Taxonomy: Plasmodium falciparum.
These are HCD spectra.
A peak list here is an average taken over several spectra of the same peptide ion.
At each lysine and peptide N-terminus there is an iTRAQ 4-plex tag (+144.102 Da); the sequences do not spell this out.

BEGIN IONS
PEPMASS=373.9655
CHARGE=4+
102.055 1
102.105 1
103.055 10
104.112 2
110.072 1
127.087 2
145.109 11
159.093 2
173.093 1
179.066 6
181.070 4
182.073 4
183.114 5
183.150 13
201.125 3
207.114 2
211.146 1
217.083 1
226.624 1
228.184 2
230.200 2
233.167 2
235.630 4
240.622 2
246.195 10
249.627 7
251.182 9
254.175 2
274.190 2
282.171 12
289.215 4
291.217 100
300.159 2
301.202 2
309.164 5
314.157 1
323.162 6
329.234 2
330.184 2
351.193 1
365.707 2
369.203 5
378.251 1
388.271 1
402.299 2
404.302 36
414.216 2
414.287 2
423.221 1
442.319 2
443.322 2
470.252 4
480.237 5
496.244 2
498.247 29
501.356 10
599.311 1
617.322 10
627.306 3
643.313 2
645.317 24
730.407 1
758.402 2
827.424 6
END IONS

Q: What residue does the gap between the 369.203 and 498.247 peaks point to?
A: The residue mass of glutamate (E) is 129.043, which matches the gap of 129.044.

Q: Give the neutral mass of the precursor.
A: Take the m/z, subtract 1.00728, multiply what remains by 4, and you get 1491.833 Da.

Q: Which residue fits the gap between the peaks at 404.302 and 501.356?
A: Here the gap is 97.054, a match for proline (P) with its residue mass of 97.053.

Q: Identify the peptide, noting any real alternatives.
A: {"HSEFISFPIK": "99%"}

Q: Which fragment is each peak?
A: 291.217 [y1] | 404.302 [y2] | 501.356 [y3] | 251.182 [y3++] | 282.171 [b1] | 369.203 [b2] | 498.247 [b3] | 249.627 [b3++] | 645.317 [b4] | 323.162 [b4++] | 758.402 [b5] | 423.221 [b6++] | 274.190 [y1-NH3] | 351.193 [b2-H2O] | 480.237 [b3-H2O] | 240.622 [b3-H2O++] | 627.306 [b4-H2O] | 314.157 [b4-H2O++] | 827.424 [b6-H2O] | 414.216 [b6-H2O++] | 254.175 [a1] | 470.252 [a3] | 617.322 [a4] | 730.407 [a5] | 183.114 [internal IS-H2O] | 183.150 [internal PI-CO] | 201.125 [internal IS] | 211.146 [internal PI] | 217.083 [internal SE] | 102.055 [imm. E] | 110.072 [imm. H] | 145.109 [whole tag]

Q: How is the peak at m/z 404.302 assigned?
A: That's y2 at m/z 404.302, in other words the last 2 residues (IK), charge 1+.

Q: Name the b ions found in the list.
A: b1, b2, b3, b4, b5 and b6.

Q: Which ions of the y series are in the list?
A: y1, y2 and y3.